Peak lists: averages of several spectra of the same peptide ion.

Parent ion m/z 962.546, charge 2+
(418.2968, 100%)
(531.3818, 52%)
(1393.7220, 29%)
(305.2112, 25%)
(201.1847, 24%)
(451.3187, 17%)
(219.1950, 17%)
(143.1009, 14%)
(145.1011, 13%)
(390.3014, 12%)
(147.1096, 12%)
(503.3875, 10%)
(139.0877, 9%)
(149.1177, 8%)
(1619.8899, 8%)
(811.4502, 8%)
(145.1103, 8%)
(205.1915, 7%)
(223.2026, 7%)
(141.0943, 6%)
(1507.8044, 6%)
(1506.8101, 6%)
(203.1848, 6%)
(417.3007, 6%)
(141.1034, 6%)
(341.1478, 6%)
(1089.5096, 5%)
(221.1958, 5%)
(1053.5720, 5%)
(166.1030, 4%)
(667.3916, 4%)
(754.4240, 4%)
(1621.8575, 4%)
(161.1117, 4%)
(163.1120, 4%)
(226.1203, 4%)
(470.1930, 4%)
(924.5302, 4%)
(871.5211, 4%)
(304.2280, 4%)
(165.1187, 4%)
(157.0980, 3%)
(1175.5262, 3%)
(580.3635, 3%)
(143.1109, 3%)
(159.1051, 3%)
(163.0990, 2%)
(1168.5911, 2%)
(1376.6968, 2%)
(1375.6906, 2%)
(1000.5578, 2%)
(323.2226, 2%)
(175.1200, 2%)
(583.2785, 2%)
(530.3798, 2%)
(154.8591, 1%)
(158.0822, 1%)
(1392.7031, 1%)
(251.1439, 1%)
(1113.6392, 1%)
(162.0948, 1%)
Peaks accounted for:
mz,ion
451.3187,y1+
580.3635,y2+
667.3916,y3+
754.4240,y4+
811.4502,y5+
924.5302,y6+
1053.5720,y7+
1168.5911,y8+
1393.7220,y10+
1506.8101,y11+
418.2968,b1+
531.3818,b2+
871.5211,b5+
1000.5578,b6+
1113.6392,b7+
1375.6906,y10-H2O+
1376.6968,y10-NH3+
390.3014,a1+
503.3875,a2+
226.1203,int(PQ)
341.1478,int(PQD)
470.1930,int(PQDE)
583.2785,int(PQDEL)
305.2112,intact tag
1507.8044,y11+ 13C
Sequences that fit:
1. [iTRAQ8plex]-IIPQDELGSSEK[iTRAQ8plex]	99%
Modified residues: an iTRAQ 8-plex tag on the N-terminus and an iTRAQ 8-plex tag on K12 | Bond coverage: 10 of 11 | From protein: Protein FdhE (fdhE, P13024) | Taxon: Escherichia coli | Residues whose order the peaks leave open: P3-Q4

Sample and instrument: The sample originates from Escherichia coli. Fragmentation was carried out by HCD.